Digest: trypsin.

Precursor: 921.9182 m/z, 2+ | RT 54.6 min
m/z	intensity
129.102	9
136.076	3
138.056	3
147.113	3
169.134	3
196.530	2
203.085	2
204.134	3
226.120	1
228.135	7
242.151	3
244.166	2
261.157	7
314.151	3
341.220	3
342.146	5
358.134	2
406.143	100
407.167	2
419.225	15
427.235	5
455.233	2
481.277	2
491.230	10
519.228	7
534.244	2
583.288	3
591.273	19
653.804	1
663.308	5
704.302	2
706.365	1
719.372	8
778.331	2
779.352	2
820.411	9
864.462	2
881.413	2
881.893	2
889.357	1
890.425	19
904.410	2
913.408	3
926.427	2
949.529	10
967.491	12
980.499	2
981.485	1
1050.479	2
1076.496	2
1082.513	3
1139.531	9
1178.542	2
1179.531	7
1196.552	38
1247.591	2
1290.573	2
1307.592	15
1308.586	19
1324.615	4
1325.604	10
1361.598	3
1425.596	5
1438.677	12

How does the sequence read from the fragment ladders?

In neutral form, the 2+ precursor at m/z 921.9182 has a mass of 1841.822 Da.

y ladder as read from the C-terminus, with water plus a proton (19.018) as the base:
y1 147.113: +128.095 = K
y2 204.134: +57.021 = G
y3 261.157: +57.023 = G
y5 419.225: +158.068 = possibly A + S, or G + T (order not shown)
y6 534.244: +115.019 = D
y7 591.273: +57.029 = G
y8 719.372: +128.099 = K
y9 820.411: +101.039 = T
y10 967.491: +147.080 = F
y11 1082.513: +115.022 = D
y12 1139.531: +57.018 = G
y13 1196.552: +57.021 = G
y14 1324.615: +128.063 = Q
The last y ion falls 518.21 short of MH+, which corresponds to residues not identified by this step

b ions read from the N-terminal end; the starting point is a proton (1.007):
b 406.143: +405.136 = residues not identified by this step
b 519.228: +113.085 = L/I
b 704.302: +185.074 = possibly A + N, or G + Q (order not shown)

Reading, N- to C-terminus: <gap 405.136>LQGGDFTKGD<gap 158.068>GGK (unresolved stretches are given as masses). Leu and Ile weigh the same, so both are written L.

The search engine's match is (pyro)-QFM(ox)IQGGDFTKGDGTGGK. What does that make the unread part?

405.136 = (pyro)-QFM(ox) (calculated 405.136)
158.068 = GT (calculated 158.069)
Whole peptide: calculated 1841.825 Da, measured 1841.822.

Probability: 99%
Peak annotations: 129.102 y1-H2O, 147.113 y1, 204.134 y2, 242.151 internal IQ, 261.157 y3, 342.146 b3-CH4SO, 358.134 internal QGGD, 406.143 b3, 419.225 y5, 491.230 a4, 519.228 b4, 534.244 y6, 583.288 b5-CH4SO, 591.273 y7, 653.804 y14-H2O^2, 704.302 b6, 719.372 y8, 820.411 y9, 913.408 precursor-NH3^2, 967.491 y10, 1082.513 y11, 1139.531 y12, 1178.542 y13-H2O, 1179.531 y13-NH3, 1196.552 y13, 1307.592 y14-NH3, 1308.586 y14-NH3 M+1, 1324.615 y14